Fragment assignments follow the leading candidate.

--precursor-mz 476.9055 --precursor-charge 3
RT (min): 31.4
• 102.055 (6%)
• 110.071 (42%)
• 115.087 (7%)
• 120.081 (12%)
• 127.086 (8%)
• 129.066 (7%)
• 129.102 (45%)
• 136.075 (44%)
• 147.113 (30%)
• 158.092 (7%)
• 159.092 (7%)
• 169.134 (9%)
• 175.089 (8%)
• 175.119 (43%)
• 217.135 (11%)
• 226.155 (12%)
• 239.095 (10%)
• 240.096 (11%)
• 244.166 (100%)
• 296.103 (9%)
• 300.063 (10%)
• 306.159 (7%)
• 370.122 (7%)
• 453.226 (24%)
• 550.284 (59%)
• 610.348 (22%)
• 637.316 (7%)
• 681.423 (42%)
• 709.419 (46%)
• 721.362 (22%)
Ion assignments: 175.119 [y1 +R], 306.159 [y2 +M], 453.226 [y3 +F], 550.284 [y4 +P], 637.316 [y5 +S], 721.362 [b8], 158.092 [y1-NH3], 115.087 [a2], 102.055 [immonium E], 110.071 [immonium H], 120.081 [immonium F]
Putative peptide: AALHAGAEASPFMR - strong
PTMs: none
Formula: C62H97N19O18S
Bonds covered: 6 of 13
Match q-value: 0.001

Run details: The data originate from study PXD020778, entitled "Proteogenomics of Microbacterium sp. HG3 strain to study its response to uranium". The sample was taken from Microbacterium sp. Recorded for this sample: strain: HG3. The digesting enzyme was trypsin. Note that the instrument was Q Exactive HF.